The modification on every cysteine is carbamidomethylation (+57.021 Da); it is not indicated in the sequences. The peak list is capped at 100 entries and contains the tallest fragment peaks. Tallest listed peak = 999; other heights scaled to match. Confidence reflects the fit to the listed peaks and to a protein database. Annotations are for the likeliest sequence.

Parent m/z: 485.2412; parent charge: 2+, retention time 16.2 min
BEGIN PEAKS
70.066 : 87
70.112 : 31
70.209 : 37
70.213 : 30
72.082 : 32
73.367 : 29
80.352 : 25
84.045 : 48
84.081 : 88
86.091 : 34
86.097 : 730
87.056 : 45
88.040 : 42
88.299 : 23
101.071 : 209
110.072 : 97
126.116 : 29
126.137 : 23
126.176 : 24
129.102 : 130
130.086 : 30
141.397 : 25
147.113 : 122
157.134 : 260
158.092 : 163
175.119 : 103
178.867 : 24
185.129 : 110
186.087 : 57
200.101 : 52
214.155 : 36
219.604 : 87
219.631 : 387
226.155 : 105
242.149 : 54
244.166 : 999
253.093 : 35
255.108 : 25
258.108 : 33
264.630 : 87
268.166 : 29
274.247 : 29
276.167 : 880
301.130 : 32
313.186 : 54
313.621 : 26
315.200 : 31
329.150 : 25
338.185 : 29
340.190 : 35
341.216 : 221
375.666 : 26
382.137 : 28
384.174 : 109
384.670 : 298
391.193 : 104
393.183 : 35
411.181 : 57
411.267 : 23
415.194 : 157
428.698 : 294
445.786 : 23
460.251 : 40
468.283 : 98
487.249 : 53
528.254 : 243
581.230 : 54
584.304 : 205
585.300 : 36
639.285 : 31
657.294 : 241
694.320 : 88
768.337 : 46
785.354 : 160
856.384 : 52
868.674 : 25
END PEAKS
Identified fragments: 175.12 -> y1, 276.17 -> y2, 391.19 -> y3, 528.25 -> y4, 264.63 -> y4(2+), 657.29 -> y5, 329.15 -> y5(2+), 785.35 -> y6, 393.18 -> y6(2+), 856.38 -> y7, 428.70 -> y7(2+), 185.13 -> b2, 313.19 -> b3, 694.32 -> b6, 158.09 -> y1-NH3, 639.29 -> y5-H2O, 384.17 -> y6-H2O(2+), 384.67 -> y6-NH3(2+), 157.13 -> a2, 200.10 -> AQ internal, 253.09 -> HD internal, 258.11 -> QE internal, 382.14 -> EHD internal, 84.05 -> imm. E-H2O, 86.10 -> imm. L/I, 88.04 -> imm. D, 101.07 -> imm. Q, 110.07 -> imm. H
Possible identities: {"LAQEHDTR": 0.99}
Error: +0.3 ppm
Share of listed intensity explained: 54%
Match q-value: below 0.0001

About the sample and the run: The sample material stems from Drosophila melanogaster. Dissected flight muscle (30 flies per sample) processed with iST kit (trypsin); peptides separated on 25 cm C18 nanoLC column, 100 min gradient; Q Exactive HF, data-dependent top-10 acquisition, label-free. Recorded for this sample: material: flight muscle. The digestion used trypsin. Data were collected with HCD fragmentation on Q Exactive HF.